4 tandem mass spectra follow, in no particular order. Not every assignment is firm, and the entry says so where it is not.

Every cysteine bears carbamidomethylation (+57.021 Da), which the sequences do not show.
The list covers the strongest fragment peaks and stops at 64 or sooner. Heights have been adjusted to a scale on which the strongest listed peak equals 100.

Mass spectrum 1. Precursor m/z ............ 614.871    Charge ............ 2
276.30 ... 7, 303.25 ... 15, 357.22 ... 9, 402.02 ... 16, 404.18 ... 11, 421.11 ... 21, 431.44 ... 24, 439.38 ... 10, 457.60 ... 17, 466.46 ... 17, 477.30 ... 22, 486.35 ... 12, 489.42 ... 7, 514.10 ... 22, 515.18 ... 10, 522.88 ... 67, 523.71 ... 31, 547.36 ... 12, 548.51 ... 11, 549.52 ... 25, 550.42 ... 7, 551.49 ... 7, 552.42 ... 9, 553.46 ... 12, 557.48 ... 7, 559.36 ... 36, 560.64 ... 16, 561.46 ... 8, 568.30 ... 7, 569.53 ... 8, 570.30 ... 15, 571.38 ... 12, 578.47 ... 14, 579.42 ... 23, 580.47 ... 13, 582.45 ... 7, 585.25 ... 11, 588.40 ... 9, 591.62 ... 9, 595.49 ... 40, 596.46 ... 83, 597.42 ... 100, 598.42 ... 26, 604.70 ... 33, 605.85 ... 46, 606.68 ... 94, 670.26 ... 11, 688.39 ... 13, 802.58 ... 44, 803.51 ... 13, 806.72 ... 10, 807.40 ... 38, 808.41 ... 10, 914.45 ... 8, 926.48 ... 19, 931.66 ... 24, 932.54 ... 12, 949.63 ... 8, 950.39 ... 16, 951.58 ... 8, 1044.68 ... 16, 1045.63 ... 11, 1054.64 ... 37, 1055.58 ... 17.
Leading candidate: no peptide assigned

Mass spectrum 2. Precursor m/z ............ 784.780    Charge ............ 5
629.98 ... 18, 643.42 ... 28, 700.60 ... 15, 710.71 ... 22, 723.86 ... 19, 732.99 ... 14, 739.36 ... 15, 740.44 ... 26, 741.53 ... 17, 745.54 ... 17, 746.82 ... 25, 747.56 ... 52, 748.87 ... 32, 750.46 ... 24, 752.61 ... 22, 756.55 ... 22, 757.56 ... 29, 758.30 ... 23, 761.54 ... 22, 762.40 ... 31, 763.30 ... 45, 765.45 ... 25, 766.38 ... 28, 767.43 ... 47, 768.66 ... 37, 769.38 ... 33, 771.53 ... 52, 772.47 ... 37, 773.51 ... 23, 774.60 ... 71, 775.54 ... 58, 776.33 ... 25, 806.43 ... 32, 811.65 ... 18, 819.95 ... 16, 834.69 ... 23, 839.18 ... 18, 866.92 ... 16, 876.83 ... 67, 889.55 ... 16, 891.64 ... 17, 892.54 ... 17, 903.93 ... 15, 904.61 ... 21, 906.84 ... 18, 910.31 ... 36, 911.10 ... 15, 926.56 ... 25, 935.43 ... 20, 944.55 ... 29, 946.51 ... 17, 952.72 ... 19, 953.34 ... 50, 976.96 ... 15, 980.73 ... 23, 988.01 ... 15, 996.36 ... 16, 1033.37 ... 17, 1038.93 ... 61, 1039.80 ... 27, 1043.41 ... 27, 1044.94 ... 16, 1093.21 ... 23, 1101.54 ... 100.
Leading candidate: unidentified

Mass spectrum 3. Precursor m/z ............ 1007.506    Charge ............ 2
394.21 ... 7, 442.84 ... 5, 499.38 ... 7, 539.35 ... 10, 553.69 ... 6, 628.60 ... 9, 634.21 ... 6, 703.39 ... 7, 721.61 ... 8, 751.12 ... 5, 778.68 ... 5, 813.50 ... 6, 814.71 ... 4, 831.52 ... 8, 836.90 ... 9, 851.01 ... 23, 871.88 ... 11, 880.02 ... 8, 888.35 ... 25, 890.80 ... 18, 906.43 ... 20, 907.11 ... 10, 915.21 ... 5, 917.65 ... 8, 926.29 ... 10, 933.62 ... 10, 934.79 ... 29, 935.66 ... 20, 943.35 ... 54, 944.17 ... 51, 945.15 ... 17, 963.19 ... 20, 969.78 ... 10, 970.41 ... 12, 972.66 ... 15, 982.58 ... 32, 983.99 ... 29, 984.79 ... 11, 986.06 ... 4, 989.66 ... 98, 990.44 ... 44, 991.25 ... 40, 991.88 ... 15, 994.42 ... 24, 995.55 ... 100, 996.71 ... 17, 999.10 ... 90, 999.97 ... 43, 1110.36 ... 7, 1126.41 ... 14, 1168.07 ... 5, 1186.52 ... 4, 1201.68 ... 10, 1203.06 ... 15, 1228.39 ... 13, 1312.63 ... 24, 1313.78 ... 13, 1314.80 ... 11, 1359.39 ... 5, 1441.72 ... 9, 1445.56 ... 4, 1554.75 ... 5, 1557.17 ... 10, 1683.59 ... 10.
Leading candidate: unassigned

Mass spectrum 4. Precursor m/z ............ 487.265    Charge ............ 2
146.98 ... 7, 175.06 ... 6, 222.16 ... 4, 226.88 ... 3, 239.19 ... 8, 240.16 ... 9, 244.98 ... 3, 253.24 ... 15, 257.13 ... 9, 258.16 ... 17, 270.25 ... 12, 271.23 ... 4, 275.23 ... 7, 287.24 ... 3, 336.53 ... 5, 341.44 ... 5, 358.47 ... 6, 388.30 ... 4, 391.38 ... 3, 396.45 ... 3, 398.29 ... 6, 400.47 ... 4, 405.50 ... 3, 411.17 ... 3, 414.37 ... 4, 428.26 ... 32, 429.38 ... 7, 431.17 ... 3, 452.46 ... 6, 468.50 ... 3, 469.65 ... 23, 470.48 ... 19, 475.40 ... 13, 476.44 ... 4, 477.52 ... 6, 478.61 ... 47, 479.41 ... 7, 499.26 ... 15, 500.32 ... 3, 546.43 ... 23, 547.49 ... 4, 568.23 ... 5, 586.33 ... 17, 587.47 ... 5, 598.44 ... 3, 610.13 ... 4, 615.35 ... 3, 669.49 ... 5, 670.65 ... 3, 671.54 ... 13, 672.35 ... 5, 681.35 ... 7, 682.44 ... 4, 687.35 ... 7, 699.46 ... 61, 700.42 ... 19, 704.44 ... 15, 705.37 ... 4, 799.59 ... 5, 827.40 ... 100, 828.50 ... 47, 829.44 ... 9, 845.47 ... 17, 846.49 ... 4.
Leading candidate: no peptide assigned

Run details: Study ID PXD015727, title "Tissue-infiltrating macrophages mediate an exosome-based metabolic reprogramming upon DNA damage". The sample originates from Mus musculus. Enzyme used for proteolysis: trypsin. Tandem mass spectra were obtained on LTQ Orbitrap. Expect fragment mass errors of up to 0.5 m/z.